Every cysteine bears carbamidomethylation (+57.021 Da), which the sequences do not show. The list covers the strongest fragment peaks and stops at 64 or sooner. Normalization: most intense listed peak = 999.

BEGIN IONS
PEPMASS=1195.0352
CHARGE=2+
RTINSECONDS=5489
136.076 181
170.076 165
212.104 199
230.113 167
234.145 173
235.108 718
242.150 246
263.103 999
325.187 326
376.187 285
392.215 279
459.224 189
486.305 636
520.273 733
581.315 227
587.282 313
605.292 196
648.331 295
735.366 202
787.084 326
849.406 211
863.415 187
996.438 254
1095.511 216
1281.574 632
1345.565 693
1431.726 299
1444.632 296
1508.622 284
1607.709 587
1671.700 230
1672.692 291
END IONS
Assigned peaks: none made
Proposed sequence: not identified
Neutral mass: 2388.056 Da

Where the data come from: The sample was taken from Cajanus cajan. Sample conditions: material: leaf. Cleaved with trypsin. Note that the instrument was Q Exactive HF.